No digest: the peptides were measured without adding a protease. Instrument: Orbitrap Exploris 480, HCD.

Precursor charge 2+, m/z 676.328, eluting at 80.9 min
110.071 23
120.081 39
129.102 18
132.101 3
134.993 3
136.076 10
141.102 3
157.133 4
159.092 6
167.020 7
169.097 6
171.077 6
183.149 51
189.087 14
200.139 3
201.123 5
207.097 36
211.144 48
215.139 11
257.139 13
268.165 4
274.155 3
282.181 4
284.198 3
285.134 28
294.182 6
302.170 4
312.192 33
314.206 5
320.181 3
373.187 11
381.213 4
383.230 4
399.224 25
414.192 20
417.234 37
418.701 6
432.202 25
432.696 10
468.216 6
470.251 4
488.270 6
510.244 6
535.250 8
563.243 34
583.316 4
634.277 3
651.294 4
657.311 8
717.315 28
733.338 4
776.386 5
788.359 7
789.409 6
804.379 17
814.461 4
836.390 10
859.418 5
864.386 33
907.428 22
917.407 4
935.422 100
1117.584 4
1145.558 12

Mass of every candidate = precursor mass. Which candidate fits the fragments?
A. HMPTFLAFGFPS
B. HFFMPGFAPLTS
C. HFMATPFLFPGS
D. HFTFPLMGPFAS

Option B, HFFMPGFAPLTS.

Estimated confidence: 0.99
Annotated peaks:
- 110.07: H immonium
- 120.08: F immonium
- 141.10: internal AP-28
- 169.10: internal AP
- 183.15: internal PL-28
- 189.09: y2-18
- 207.10: y2
- 211.14: internal PL
- 215.14: internal LT
- 257.14: a2
- 282.18: internal APL
- 285.13: b2
- 294.18: internal PLT-18
- 302.17: y3-18
- 312.19: internal PLT
- 320.18: y3
- 373.19: internal PGFA
- 383.23: internal APLT
- 399.22: y4-18
- 414.19: b3-18
- 417.23: y4
- 432.20: b3
- 432.70: b7^2
- 468.22: b8^2
- 488.27: y5
- 535.25: a4
- 563.24: b4
- 717.32: b6
- 789.41: y8
- 836.39: a7
- 864.39: b7
- 907.43: a8
- 917.41: b8-18
- 935.42: b8
- 1145.56: b10